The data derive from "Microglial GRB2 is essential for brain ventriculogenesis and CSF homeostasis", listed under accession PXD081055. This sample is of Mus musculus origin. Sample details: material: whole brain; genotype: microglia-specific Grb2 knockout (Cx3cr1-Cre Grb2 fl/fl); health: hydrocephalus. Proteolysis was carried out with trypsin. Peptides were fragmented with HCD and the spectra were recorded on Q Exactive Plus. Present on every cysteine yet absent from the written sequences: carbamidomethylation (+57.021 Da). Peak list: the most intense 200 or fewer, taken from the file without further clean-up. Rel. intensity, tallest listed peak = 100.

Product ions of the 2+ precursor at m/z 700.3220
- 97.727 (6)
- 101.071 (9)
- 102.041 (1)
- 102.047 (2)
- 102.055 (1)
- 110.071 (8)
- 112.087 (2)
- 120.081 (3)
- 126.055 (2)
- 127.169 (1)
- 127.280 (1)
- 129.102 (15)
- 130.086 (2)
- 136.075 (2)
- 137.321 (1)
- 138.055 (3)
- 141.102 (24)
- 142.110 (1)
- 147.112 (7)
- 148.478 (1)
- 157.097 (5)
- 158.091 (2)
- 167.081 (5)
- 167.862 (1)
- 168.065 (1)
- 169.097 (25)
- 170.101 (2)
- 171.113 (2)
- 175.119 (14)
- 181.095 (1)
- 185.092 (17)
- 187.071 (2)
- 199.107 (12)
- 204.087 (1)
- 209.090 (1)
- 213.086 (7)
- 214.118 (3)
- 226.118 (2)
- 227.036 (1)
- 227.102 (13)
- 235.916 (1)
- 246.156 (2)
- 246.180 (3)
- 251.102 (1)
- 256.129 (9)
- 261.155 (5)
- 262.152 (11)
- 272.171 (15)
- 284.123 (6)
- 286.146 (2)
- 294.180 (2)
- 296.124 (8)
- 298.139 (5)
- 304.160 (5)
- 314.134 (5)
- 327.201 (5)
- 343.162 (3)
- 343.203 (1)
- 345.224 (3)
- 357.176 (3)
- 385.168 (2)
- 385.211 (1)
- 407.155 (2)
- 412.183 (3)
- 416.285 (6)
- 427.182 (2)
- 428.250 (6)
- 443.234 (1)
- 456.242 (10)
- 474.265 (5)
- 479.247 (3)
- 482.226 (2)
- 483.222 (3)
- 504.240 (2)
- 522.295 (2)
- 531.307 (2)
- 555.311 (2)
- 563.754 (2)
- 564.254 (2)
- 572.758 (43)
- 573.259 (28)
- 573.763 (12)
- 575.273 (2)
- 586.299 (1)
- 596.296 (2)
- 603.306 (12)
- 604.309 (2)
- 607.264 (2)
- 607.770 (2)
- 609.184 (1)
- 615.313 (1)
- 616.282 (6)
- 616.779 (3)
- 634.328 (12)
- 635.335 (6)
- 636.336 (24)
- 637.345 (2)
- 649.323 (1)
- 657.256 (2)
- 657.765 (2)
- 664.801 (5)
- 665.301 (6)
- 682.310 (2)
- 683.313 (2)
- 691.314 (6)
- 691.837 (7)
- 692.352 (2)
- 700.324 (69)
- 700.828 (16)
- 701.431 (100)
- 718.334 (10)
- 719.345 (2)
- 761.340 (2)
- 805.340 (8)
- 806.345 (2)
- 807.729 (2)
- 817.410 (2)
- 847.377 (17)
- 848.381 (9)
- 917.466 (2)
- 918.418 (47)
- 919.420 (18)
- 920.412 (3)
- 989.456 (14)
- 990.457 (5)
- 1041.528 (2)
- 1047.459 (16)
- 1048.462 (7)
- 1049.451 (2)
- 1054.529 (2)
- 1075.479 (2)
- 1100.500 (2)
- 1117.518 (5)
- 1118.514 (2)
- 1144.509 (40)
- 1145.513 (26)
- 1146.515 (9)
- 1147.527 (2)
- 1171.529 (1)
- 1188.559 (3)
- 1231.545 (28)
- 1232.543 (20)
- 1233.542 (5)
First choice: APSPEAEDEEVAR
Probability: 99%
Close rivals: none
PTMs: none
Elemental formula: C57H90N16O25
Theoretical neutral mass: 1398.6263 Da
Mass error: +2.2 ppm
Share of listed intensity explained: 60%
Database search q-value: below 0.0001
Order not fixed by the main ion series: none
Peak identities:
precursor++ 700.32
y_8 918.42
y_10++ 572.76
y_10 1144.51
y_11 1231.55
y_10++ iso1 573.26
y_10 iso1 1145.51
b_2 169.10
a_2 141.10
y_11 iso1 1232.54
y_8 iso1 919.42
y_7 847.38
internal-PS 185.09
precursor++ iso1 700.83
y_9 1047.46
y_1 175.12
internal-PE 227.10
y_5 603.31
internal-PE-CO 199.11
y_10++ iso2 573.76
y_6 718.33
y_10 iso2 1146.52
b_3 256.13
y_7 iso1 848.38
internal-SPE-H2O 296.12
y_9 iso1 1048.46
y_12++ iso1 665.30
precursor-H2O++ 691.31
y_11++ 616.28
y_4 474.27
internal-PEA 298.14
y_12++ 664.80
y_11 iso2 1233.54
internal-SPE 314.13
internal-PS-H2O 167.08
internal-PS-CO 157.10
y_3 345.22
y_11++ iso1 616.78
internal-VA 171.11
internal-PEAE 427.18
b_5 482.23
y_10-H2O++ iso1 564.25
y_2 246.16
y_1-NH3 158.09
y_5 iso1 604.31
y_11-H2O++ iso1 607.77
y_11-H2O++ 607.26
y_10-H2O++ 563.75
imm R-NH3 112.09
b_7 682.31
b_2 iso1 170.10
y_10 iso3 1147.53
internal-PE-H2O 209.09
imm E 102.06